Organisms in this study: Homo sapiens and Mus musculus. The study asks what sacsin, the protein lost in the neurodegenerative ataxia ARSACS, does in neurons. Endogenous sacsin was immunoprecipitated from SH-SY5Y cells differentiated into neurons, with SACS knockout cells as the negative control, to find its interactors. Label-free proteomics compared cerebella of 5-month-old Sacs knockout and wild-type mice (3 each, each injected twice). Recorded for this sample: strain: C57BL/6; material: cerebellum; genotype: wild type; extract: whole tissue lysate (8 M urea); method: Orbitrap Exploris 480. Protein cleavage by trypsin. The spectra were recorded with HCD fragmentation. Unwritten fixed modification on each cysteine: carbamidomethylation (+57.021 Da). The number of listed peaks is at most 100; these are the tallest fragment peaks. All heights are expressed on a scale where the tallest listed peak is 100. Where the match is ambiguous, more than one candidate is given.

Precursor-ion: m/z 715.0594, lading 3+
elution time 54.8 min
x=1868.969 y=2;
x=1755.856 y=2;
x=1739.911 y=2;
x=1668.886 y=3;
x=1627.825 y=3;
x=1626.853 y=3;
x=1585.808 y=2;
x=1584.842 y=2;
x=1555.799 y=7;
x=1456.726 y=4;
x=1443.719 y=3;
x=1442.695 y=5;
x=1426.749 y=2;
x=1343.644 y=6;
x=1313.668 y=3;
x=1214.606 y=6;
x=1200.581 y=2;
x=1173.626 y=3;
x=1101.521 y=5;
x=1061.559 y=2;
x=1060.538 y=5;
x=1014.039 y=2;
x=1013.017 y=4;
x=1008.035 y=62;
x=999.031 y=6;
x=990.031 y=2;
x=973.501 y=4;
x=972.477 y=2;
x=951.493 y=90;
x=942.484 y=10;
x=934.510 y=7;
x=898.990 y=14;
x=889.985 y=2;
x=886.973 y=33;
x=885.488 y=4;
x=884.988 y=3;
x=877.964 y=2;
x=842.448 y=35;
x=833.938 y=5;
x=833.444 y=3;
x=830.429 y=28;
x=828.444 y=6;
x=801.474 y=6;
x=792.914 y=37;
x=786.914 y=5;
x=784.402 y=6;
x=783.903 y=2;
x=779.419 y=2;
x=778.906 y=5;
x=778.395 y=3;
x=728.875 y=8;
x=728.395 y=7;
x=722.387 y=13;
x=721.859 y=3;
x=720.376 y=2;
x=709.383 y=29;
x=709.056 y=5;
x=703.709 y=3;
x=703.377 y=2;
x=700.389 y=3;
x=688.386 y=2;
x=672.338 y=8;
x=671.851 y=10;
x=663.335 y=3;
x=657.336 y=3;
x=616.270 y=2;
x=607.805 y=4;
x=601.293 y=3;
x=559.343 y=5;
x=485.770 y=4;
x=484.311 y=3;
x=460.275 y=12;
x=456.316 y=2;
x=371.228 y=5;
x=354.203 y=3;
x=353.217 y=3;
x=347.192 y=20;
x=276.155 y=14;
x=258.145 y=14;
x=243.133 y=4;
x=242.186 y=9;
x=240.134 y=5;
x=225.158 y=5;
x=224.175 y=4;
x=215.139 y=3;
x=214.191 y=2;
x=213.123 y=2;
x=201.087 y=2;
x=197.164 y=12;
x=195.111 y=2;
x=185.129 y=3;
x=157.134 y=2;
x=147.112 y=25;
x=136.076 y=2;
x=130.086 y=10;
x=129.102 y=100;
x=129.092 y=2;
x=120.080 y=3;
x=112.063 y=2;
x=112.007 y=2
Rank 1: KLELSENRISGDLEVLAEK (99%)
Chemical formula: C92H159N25O33 | Precursor mass error: +1.5 ppm | Matched intensity: 81% | Bonds covered: 14 of 18 | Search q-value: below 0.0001 | Measured neutral mass: 2142.156 Da | Residues whose order the peaks leave open: N7-R8, I9-D12
Labelled peaks:
- 129.102: y_1-H2O
- 130.086: y_1-NH3
- 147.112: y_1
- 157.134: internal-LA-CO
- 185.129: internal-LA
- 201.087: internal-AE
- 214.191: a_2
- 215.139: internal-LE-CO
- 224.175: b_2-H2O
- 225.158: b_2-NH3
- 242.186: b_2
- 243.133: internal-LE
- 258.145: y_2-H2O
- 276.155: y_2
- 347.192: y_3
- 353.217: b_3-H2O
- 354.203: b_3-NH3
- 371.228: b_3
- 456.316: a_4
- 460.275: y_4
- 484.311: b_4
- 485.770: b_8++
- 559.343: y_5
- 663.335: b_12-NH3++
- 671.851: b_12++
- 688.386: y_6
- 700.389: b_6
- 709.056: precursor-H2O+++
- 709.383: precursor-NH3+++
- 722.387: y_13++
- 728.395: b_13++
- 778.395: y_14-NH3++
- 783.903: b_14-H2O++
- 784.402: b_14-NH3++
- 786.914: y_14++
- 792.914: b_14++
- 801.474: y_7
- 830.429: y_15++
- 833.444: b_15-H2O++
- 833.938: b_15-NH3++
- 842.448: b_15++
- 877.964: y_16-H2O++
- 886.973: y_16++
- 889.985: b_16-H2O++
- 898.990: b_16++
- 934.510: b_17++
- 942.484: y_17-H2O++
- 951.493: y_17++
- 990.031: b_18-H2O++
- 999.031: b_18++
- 1008.035: y_18++
- 1173.626: y_11
- 1426.749: y_13-NH3
- 1555.799: y_14-NH3